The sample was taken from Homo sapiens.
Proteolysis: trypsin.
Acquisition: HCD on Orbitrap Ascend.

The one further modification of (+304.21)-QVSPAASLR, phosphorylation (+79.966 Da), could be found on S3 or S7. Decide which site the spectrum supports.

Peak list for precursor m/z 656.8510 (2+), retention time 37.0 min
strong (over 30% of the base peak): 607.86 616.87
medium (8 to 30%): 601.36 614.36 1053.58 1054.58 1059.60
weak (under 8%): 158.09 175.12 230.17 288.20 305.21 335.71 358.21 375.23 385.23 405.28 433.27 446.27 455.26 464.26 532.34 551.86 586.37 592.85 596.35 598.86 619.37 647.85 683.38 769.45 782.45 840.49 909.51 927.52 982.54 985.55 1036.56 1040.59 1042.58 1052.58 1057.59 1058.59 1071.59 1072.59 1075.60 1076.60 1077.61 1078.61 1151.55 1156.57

A fit to y3 at 375.23, y4 at 446.27 and y6 at 614.36 is obtained with S3 and not with S7. It sits on S3: (+304.21)-QVS(+79.97)PAASLR.

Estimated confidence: 99%
Ions assigned: 158.09 (y1-NH3) | 175.12 (y1) | 288.20 (y2) | 305.21 (cleaved tag) | 358.21 (y3-NH3) | 375.23 (y3) | 405.28 (a1) | 433.27 (b1) | 446.27 (y4) | 532.34 (b2) | 596.35 (y6-H2O) | 601.36 (b3-H3PO4) | 607.86 (parent-H3PO4++) | 614.36 (y6) | 647.85 (parent-H2O++) | 683.38 (y7-H3PO4) | 769.45 (b5-H3PO4) | 782.45 (y8-H3PO4) | 840.49 (b6-H3PO4) | 927.52 (b7-H3PO4)